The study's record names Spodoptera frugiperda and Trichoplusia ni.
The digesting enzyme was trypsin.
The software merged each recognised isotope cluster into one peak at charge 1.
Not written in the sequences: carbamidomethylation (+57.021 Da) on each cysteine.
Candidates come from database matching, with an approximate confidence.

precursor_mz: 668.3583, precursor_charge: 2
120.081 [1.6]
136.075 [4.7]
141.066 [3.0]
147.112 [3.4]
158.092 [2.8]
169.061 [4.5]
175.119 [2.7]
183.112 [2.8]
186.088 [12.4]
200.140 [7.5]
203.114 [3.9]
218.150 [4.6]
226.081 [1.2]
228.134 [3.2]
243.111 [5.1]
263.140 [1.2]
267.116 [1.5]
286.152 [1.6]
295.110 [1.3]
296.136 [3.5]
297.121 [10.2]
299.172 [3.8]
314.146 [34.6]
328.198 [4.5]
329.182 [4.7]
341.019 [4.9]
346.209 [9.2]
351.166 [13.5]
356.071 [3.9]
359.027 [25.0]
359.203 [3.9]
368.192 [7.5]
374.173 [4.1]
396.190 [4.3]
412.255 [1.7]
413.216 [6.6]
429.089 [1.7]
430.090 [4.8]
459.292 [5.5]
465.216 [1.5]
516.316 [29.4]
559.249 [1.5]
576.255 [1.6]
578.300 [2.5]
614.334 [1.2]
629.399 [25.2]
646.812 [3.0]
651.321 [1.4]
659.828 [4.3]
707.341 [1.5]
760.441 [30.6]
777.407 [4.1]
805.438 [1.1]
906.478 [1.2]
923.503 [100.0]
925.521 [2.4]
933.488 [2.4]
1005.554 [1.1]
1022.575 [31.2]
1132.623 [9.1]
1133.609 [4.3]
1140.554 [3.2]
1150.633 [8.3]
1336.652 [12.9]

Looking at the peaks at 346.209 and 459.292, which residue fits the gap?
The gap equals 113.083 and corresponds to leucine or isoleucine (L/I), which has a residue mass of 113.084.

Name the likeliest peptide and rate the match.
1. ANQVYMLGLQAK - almost certain, 99%

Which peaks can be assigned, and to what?
| m/z | ion |
|---|---|
| 147.112 | y1+ +K |
| 218.150 | y2+ +A |
| 346.209 | y3+ +Q |
| 459.292 | y4+ +L |
| 516.316 | y5+ +G |
| 629.399 | y6+ +L |
| 760.441 | y7+ +M |
| 923.503 | y8+ +Y |
| 1022.575 | y9+ +V |
| 1150.633 | y10+ +Q |
| 186.088 | b2+ +AN |
| 314.146 | b3+ +Q |
| 413.216 | b4+ +V |
| 200.140 | y2-H2O+ |
| 328.198 | y3-H2O+ |
| 329.182 | y3-NH3+ |
| 906.478 | y8-NH3+ |
| 1005.554 | y9-NH3+ |
| 1133.609 | y10-NH3+ |
| 169.061 | b2-NH3+ |
| 296.136 | b3-H2O+ |
| 297.121 | b3-NH3+ |
| 396.190 | b4-NH3+ |
| 559.249 | b5-NH3+ |
| 158.092 | a2+ |
| 286.152 | a3+ |
| 228.134 | int. QV |
| 243.111 | int. NQ |
| 263.140 | int. VY |
| 267.116 | int. YM-CO |
| 295.110 | int. YM |
| 299.172 | int. GLQ |
| 412.255 | int. LGLQ |
| 465.216 | int. YMLG |
| 136.075 | immonium Y |

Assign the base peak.
The ion at m/z 923.503 is y8+, corresponding to the last 8 residues (YMLGLQAK), charge 1+.

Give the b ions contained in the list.
b2, b3 and b4.